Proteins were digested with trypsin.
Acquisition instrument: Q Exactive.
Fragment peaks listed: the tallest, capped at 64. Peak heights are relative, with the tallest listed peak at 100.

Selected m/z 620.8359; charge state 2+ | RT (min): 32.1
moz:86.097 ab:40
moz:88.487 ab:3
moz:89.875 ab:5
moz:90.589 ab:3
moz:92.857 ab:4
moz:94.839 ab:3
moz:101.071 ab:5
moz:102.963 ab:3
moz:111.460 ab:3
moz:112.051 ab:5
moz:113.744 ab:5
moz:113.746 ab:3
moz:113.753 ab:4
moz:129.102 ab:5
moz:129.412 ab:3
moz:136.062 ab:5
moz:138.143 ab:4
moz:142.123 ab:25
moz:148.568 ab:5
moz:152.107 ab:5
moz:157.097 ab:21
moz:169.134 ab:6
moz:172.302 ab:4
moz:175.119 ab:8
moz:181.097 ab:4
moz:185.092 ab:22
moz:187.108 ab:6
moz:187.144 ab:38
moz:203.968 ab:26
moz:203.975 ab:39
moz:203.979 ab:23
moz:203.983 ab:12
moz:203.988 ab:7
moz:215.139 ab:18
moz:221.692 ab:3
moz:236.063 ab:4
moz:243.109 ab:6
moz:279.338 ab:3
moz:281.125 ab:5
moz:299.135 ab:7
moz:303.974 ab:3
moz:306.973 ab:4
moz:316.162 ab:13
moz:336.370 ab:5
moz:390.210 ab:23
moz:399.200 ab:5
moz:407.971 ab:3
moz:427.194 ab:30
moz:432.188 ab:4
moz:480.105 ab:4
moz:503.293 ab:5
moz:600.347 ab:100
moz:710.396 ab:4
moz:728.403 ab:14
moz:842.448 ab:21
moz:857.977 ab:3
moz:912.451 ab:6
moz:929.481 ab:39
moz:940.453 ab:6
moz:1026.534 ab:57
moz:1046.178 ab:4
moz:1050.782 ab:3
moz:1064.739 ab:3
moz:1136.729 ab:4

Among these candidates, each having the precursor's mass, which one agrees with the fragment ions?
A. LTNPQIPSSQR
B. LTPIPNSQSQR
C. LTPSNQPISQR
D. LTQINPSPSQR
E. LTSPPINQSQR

Answer C: LTPSNQPISQR. Matching the b and y ions to the spectrum gives 4 for A, 5 for B, 9 for C, 4 for D and 5 for E.

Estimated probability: 0.99
Ions assigned:
ion	m/z
imm L/I	86.097
imm Q	101.071
internal-PS-CO	157.097
y1	175.119
internal-PS	185.092
a2	187.144
b2	215.139
internal-NQ	243.109
internal-PSN-H2O	281.125
internal-PSN	299.135
y3	390.210
internal-PSNQ	427.194
y4	503.293
y5	600.347
y6-H2O	710.396
y6	728.403
y7	842.448
y8-NH3	912.451
y8	929.481
y9	1026.534